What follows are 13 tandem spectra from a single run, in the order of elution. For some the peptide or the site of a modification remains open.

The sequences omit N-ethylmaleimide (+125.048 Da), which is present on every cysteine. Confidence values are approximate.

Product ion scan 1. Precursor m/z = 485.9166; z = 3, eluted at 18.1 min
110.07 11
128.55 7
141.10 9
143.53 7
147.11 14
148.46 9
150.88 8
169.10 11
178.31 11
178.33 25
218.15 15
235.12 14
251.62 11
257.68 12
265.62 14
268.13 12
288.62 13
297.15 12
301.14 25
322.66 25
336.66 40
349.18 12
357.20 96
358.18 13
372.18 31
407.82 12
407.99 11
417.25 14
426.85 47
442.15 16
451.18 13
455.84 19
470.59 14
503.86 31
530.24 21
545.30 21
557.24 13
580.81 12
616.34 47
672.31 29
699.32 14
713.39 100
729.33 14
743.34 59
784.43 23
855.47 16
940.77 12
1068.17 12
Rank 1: DT[-18.0106]PPHAAAPAQQAAK (possible, 50%); or D[-18.0106]TPPHAAAPAQQAAK (possible, 40%)
Taxon: Rhodotorula toruloides
Fragment annotation (best match):
110.07: imm. H
141.10: AP-CO internal
147.11: y1
169.10: AP internal
218.15: y2
235.12: PH internal
265.62: b5++
268.13: a3
301.14: b6++
336.66: b7++
357.20: y7++
372.18: b8++
417.25: y4
530.24: b5
545.30: y5
580.81: y12++
616.34: y6
672.31: b7
713.39: y7
743.34: b8
784.43: y8
855.47: y9

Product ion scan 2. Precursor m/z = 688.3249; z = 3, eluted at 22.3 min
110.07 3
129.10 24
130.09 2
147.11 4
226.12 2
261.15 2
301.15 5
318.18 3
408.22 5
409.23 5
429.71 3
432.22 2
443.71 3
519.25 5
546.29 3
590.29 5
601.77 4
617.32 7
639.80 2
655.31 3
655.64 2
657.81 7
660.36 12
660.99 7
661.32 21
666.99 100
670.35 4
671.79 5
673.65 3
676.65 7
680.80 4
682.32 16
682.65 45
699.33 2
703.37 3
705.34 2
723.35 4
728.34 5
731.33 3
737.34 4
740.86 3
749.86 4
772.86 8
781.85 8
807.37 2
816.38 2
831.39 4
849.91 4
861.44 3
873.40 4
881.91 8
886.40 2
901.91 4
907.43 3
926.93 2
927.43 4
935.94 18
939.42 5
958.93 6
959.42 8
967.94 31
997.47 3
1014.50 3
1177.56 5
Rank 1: KGDTVTM[+15.9949]HYH[+15.9949]GTLASNGNK (probable, 90%)
Modified residues: oxidation on M7 and oxidation on H10; Calculated monoisotopic mass: 2061.9538 Da
Fragment annotation:
110.07: imm. H
129.10: y1-H2O
130.09: y1-NH3
147.11: y1
261.15: y2
301.15: b3
318.18: y3
432.22: y4
443.71: b8++
519.25: y5
590.29: y6
601.77: b10++
657.81: y12++
666.99: p-CH4SO+++
671.79: b12-H2O++
680.80: b12++
682.32: p-H2O+++
682.65: p-NH3+++
699.33: y13-CH4SO++
703.37: y7
728.34: b13-H2O++
731.33: y13++
737.34: b13++
749.86: y14-CH4SO++
772.86: b14++
781.85: y14++
807.37: b15-H2O++
816.38: b15++
831.39: y15++
849.91: y16-CH4SO++
861.44: y9
873.40: b16++
881.91: y16++
886.40: b8
901.91: b17++
907.43: y17-CH4SO++
935.94: y18-CH4SO++
939.42: y17++
958.93: b18++
959.42: y18-NH3++
967.94: y18++
997.47: y10-NH3
1014.50: y10
1177.56: y11

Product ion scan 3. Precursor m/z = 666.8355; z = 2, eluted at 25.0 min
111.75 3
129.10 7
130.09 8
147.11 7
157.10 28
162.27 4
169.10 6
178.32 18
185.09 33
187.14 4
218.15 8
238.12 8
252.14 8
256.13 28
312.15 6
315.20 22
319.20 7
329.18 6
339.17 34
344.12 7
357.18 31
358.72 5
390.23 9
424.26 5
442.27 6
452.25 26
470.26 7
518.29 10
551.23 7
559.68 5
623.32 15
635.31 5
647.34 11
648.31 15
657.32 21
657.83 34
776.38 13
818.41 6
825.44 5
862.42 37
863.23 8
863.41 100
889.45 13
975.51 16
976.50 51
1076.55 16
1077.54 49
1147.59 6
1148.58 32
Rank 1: SPATISQ[+0.9840]EQATAK (probable, 95%)
Modified residues: deamidation on Q7; Calculated monoisotopic mass: 1331.6569 Da
Fragment annotation:
129.10: y1-H2O
130.09: y1-NH3
147.11: y1
157.10: a2
169.10: PA internal
185.09: b2
218.15: y2
238.12: b3-H2O
256.13: b3
319.20: y3
329.18: a4
339.17: b4-H2O
357.18: b4
390.23: y4
452.25: b5-H2O
470.26: b5
518.29: y5
623.32: y12++
647.34: y6
657.83: p-H2O++
776.38: y7
863.41: y8
976.50: y9
1077.54: y10
1148.58: y11

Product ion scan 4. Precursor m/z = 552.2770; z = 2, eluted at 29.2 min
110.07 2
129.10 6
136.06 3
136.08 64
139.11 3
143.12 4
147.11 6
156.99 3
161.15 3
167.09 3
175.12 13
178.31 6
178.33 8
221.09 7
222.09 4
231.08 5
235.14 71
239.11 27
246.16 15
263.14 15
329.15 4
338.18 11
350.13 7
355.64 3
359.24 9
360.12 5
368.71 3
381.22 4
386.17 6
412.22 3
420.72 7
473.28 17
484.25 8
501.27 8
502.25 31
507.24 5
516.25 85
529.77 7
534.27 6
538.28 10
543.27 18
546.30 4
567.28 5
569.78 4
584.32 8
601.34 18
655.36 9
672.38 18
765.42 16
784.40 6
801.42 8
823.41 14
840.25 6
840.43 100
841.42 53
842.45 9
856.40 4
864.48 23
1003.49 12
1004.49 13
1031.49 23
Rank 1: unknown

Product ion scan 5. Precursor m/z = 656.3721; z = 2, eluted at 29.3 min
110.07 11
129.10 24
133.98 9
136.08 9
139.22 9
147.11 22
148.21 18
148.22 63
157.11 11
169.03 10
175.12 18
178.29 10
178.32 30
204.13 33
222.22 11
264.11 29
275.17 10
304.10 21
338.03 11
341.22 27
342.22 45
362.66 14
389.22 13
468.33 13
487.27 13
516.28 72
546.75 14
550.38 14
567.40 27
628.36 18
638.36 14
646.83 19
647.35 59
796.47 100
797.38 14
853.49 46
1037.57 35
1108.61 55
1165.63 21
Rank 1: RVVLVNDGPSAGK (confident, 99%)
Modified residues: none; Calculated monoisotopic mass: 1310.7306 Da; Specificity: one end was not made by the enzyme
Fragment annotation:
129.10: y1-H2O
147.11: y1
204.13: y2
275.17: y3
468.33: b4
516.28: y6
550.38: b5-NH3
567.40: b5
796.47: b7
853.49: b8
1037.57: b10
1108.61: b11
1165.63: b12

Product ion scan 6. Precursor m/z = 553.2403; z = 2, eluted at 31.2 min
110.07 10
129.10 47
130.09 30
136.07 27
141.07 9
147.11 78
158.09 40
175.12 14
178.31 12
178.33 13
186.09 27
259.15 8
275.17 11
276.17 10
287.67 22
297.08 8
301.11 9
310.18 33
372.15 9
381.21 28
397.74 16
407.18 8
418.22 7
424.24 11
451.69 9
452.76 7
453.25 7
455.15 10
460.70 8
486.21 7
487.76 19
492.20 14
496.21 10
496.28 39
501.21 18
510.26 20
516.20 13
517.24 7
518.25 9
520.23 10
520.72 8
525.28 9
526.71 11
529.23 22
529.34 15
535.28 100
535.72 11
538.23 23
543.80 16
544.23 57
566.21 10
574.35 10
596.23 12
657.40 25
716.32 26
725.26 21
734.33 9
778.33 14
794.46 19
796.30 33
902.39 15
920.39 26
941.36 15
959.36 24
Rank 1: no confident match

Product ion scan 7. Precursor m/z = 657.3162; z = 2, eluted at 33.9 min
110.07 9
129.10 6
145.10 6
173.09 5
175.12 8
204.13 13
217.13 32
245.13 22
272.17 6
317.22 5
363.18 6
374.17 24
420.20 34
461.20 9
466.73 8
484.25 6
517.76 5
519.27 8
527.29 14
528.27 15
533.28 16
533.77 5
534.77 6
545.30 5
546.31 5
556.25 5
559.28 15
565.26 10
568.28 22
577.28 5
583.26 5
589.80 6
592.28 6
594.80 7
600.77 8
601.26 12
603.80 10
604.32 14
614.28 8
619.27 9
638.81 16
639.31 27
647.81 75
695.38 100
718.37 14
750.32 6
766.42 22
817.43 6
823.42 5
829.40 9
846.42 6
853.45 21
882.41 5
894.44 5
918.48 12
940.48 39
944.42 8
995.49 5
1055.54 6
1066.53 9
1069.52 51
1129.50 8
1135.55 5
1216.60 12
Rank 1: LAGQ[-17.0265]DQNAIGGMR (possible, 45%); or LAGQDQ[-17.0265]NAIGGMR (unlikely, 25%); or another sequence or form (unlikely, 30%)
Fragment annotation (best match):
175.12: y1
363.18: y3
420.20: y4
533.28: y5
556.25: y11-H2O++
565.26: y11++
600.77: y12++
604.32: y6
718.37: y7
829.40: y8-NH3
846.42: y8
944.42: y9-NH3
1129.50: y11

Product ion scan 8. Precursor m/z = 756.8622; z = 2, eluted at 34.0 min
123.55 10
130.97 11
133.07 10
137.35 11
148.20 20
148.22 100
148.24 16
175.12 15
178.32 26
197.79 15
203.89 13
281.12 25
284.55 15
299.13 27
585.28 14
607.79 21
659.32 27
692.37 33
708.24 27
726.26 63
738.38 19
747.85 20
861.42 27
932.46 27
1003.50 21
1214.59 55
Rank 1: PSNPNAATTPSYHR (probable, 90%)
Modified residues: none; Calculated monoisotopic mass: 1511.7117 Da; Specificity: one end was not made by the enzyme
Fragment annotation:
175.12: y1
281.12: b3-H2O
299.13: b3
607.79: y11++
659.32: y5
747.85: p-H2O++
861.42: y7
932.46: y8
1003.50: y9
1214.59: y11

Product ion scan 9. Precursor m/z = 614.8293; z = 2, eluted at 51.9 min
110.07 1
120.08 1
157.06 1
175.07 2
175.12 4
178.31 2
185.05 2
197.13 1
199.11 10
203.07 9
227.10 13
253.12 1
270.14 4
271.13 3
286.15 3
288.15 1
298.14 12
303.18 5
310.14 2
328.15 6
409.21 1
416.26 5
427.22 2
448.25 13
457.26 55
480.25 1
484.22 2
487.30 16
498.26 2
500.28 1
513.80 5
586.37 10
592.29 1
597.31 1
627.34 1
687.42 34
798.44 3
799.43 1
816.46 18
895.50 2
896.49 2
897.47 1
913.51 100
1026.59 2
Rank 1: N[+0.9840]SLPETVAIQR (confident, 98%)
Modified residues: deamidation on N1; Calculated monoisotopic mass: 1227.6459 Da; Taxon: Rhodotorula toruloides
Fragment annotation:
175.07: a2
175.12: y1
185.05: b2-H2O
199.11: PE-CO internal
203.07: b2
227.10: PE internal
286.15: y2-NH3
288.15: a3
298.14: b3-H2O
303.18: y2
310.14: PET-H2O internal
328.15: PET internal
416.26: y3
427.22: SLPE internal
448.25: y8-H2O++
457.26: y8++
487.30: y4
498.26: PETVA internal
513.80: y9++
586.37: y5
687.42: y6
799.43: y7-NH3
816.46: y7
895.50: y8-H2O
896.49: y8-NH3
913.51: y8
1026.59: y9

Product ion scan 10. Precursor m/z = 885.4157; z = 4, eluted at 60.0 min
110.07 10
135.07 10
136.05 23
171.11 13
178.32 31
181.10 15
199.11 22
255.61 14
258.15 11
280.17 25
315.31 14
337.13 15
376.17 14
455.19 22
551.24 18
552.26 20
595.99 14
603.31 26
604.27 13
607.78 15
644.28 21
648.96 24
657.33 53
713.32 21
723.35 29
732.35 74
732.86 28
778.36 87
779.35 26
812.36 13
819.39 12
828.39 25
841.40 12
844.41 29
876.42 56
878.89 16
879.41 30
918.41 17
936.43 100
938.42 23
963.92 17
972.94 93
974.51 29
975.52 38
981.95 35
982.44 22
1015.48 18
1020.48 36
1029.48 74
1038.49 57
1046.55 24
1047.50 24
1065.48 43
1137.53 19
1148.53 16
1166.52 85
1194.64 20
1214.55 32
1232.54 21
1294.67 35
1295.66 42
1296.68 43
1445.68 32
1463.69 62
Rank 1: TSHATGEQP[+15.9949]GHIPLGSSSDSLPTVTEGTPEFEEK (unlikely, 25%); or TSHATGEQPGH[+15.9949]IPLGSSSDSLPTVTEGTPEFEEK (unlikely, 10%); or another sequence or form (likely, 65%)
Fragment annotation (best match):
110.07: imm. H
171.11: LG internal
181.10: PT-H2O internal
199.11: PT internal
258.15: y2-H2O
551.24: b11-H2O++
552.26: y4
607.78: b12-H2O++
723.35: y13-H2O++
732.35: y13++
778.36: y6
812.36: b8
828.39: b17-H2O++
879.41: y7
918.41: y8-H2O
936.43: y8
938.42: b19++
972.94: b20-H2O++
981.95: b20++
982.44: b10
1020.48: y19++
1029.48: b21-H2O++
1038.49: b21++
1065.48: y9
1137.53: b23++
1148.53: y10-H2O
1166.52: y10
1214.55: b12-H2O
1232.54: b12
1445.68: y13-H2O
1463.69: y13

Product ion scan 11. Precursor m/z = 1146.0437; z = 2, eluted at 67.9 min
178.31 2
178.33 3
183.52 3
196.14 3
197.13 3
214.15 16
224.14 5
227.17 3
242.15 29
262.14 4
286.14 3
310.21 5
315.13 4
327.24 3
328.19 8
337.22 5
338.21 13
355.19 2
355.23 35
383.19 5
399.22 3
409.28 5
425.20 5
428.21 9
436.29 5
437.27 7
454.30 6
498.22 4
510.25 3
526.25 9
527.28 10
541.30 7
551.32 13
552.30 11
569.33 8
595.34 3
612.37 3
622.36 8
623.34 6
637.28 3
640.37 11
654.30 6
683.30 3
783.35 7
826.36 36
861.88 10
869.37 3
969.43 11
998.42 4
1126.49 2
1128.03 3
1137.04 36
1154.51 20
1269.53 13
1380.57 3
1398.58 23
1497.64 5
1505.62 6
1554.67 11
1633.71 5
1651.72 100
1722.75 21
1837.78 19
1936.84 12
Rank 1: QLIVDAPGVEDGQWEQTYDK (confident, 99%)
Modified residues: none; Calculated monoisotopic mass: 2290.0754 Da
Fragment annotation:
214.15: a2
224.14: b2-H2O
227.17: LI internal
242.15: b2
262.14: y2
286.14: VDA internal
327.24: a3
328.19: IVD internal
337.22: b3-H2O
338.21: b3-NH3
355.23: b3
383.19: VDAP internal
399.22: IVDA internal
425.20: y3
436.29: b4-H2O
437.27: b4-NH3
454.30: b4
498.22: PGVED internal
526.25: y4
551.32: b5-H2O
552.30: b5-NH3
569.33: b5
612.37: a6
622.36: b6-H2O
623.34: b6-NH3
637.28: y5-NH3
640.37: b6
654.30: y5
783.35: y6
826.36: y14++
861.88: y15++
969.43: y7
1137.04: p-H2O++
1154.51: y9
1269.53: y10
1380.57: y11-H2O
1398.58: y11
1497.64: y12
1554.67: y13
1633.71: y14-H2O
1651.72: y14
1722.75: y15
1837.78: y16
1936.84: y17

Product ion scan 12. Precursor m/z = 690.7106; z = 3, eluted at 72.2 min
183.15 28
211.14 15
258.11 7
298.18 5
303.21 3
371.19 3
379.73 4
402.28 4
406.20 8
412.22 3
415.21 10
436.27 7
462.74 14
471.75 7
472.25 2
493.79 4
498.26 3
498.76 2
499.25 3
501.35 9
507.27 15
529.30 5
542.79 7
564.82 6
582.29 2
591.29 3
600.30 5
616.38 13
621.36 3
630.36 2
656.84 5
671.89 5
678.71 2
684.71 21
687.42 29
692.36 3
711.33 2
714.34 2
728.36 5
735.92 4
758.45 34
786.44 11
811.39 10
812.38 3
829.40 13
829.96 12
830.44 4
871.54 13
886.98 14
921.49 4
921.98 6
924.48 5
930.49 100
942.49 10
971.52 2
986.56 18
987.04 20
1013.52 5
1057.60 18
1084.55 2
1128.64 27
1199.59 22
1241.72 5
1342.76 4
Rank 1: PLSNSTQTIAADLAADVVRK (confident, 99%)
Modified residues: none; Calculated monoisotopic mass: 2069.1117 Da; Taxon: Rhodotorula toruloides
Fragment annotation:
183.15: a2
211.14: b2
258.11: AAD internal
298.18: b3
303.21: y2
371.19: IAAD internal
379.73: y7++
402.28: y3
412.22: b4
436.27: y8++
493.79: y9++
499.25: b5
501.35: y4
529.30: y10++
564.82: y11++
582.29: b6-H2O
600.30: b6
616.38: y5
621.36: y12++
671.89: y13++
684.71: p-H2O+++
687.42: y6
711.33: b7-NH3
728.36: b7
735.92: y14++
758.45: y7
786.44: y15++
811.39: b8-H2O
812.38: b8-NH3
829.40: b8
829.96: y16++
871.54: y8
886.98: y17++
921.49: y18-H2O++
921.98: y18-NH3++
924.48: b9-H2O
930.49: y18++
942.49: b9
986.56: y9
987.04: y19++
1013.52: b10
1057.60: y10
1084.55: b11
1128.64: y11
1199.59: b12
1241.72: y12
1342.76: y13

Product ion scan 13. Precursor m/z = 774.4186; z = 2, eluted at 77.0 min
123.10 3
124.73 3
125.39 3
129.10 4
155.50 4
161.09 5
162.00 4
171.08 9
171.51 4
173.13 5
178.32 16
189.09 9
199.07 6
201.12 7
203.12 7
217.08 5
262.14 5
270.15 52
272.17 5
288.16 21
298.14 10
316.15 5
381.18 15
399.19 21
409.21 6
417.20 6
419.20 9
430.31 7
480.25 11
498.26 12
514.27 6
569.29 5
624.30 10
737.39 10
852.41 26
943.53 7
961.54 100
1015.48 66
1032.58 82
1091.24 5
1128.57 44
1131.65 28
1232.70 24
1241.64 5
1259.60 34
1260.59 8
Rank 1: ESVTVAPTFDALGLK (probable, 90%)
Modified residues: none; Calculated monoisotopic mass: 1546.8243 Da; Specificity: one end was not made by the enzyme
Fragment annotation:
173.13: VT-CO internal
189.09: a2
199.07: b2-H2O
201.12: VT internal
217.08: b2
270.15: APT internal
288.16: a3
298.14: b3-H2O
316.15: b3
399.19: b4-H2O
417.20: b4
430.31: y4
498.26: b5-H2O
569.29: b6-H2O
943.53: y9-H2O
961.54: y9
1032.58: y10
1131.65: y11
1232.70: y12

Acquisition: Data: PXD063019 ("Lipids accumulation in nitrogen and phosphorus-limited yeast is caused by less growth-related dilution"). The study covers Yarrowia lipolytica and Rhodotorula toruloides. Experimental condition: strain: IFO0880; material: cells; method: label-free data-dependent acquisition, Orbitrap Fusion Lumos. The proteins were cleaved with trypsin. Fragmentation | HCD.